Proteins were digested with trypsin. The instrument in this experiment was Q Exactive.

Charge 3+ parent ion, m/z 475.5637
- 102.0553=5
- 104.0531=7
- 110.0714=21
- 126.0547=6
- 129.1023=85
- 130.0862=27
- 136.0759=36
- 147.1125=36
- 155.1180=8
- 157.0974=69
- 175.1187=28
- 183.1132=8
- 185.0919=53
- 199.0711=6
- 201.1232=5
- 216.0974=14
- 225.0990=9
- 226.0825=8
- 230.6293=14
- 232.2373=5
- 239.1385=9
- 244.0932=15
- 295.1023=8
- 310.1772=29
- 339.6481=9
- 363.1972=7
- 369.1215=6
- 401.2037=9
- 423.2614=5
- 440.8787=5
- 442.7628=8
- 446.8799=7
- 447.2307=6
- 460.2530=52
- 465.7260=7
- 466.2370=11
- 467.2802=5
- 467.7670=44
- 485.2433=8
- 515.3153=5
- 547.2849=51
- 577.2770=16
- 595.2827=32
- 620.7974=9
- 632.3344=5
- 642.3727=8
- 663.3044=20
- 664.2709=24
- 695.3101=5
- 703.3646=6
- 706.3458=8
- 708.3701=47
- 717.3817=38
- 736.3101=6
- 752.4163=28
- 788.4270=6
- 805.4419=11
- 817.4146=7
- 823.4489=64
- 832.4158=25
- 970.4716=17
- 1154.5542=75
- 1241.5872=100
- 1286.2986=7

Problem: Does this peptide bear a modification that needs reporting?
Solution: No, none to report.

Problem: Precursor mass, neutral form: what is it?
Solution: 1423.669 Da, calculated as (m/z − 1.00728) × 3.

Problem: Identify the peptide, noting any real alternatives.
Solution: SPSPSHDGISPSTR
ID confidence: secure

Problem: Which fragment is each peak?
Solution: 175.1187 y1, 363.1972 y3, 460.2530 y4, 230.6293 y4++, 547.2849 y5, 717.3817 y7, 832.4158 y8, 485.2433 y9++, 577.2770 y11++, 620.7974 y12++, 185.0919 b2, 157.0974 a2, 110.0714 immonium H

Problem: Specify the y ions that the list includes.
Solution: y1, y3, y4, y5, y7, y8, y9, y11 and y12.

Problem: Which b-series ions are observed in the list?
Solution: b2.